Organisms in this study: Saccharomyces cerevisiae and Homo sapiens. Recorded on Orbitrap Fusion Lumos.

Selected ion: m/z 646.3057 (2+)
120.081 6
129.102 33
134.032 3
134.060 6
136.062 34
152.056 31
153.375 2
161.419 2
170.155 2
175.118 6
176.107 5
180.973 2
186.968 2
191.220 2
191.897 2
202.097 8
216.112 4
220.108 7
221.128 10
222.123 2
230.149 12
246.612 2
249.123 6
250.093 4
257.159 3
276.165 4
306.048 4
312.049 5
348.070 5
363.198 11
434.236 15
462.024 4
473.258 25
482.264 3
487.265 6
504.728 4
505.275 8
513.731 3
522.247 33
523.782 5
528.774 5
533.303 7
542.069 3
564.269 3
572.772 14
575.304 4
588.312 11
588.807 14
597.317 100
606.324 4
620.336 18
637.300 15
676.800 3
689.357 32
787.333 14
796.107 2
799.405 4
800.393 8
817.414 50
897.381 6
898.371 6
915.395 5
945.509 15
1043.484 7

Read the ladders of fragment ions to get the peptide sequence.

Precursor (2+) at m/z 646.3057: neutral mass 1290.597 Da.

Starting from water plus a proton (19.018), the y series reads from the C-terminus:
y1 175.118: +156.100 = R
y2 276.165: +101.047 = T
y3 363.198: +87.033 = S
y4 434.236: +71.038 = A
y5 533.303: +99.067 = V
y6 620.336: +87.033 = S
y7 787.333: +166.997 = S(+79.97)
y8 915.395: +128.062 = Q
y9 1043.484: +128.089 = K
The last y ion falls 248.12 short of MH+, which corresponds to possibly F + T

b series from the N-terminal end, starting value H+ (1.007):
b2 249.123: +248.116 = possibly F + T
b4 505.275: +256.152 = possibly K + Q

Putting the steps together: [248.116]KQS(+79.97)SVASTR. This is not a full sequence.

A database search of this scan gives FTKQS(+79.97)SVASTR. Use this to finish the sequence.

248.116 = FT (calculated 248.116)
Whole peptide: calculated 1290.597 Da, measured 1290.597.

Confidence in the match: very likely
Could also be: FTKQSS(+79.97)VASTR (long shot)
Annotation for the leading candidate:
imm(F) 120.081
y1+ 175.118
a2+ 221.128
int TK 230.149
b2+ 249.123
int KQ 257.159
y2+ 276.165
y3+ 363.198
y4+ 434.236
y9-H3PO4++ 473.258
b4-H2O+ 487.265
b4+ 505.275
y9-NH3++ 513.731
y9++ 522.247
y10-H3PO4++ 523.782
y5+ 533.303
y10++ 572.772
precursor-H3PO4++ 597.317
y6+ 620.336
precursor-H2O++ 637.300
y7-H3PO4+ 689.357
y7+ 787.333
y8-H3PO4+ 817.414
y8-H2O+ 897.381
y8-NH3+ 898.371
y8+ 915.395
y9-H3PO4+ 945.509
y9+ 1043.484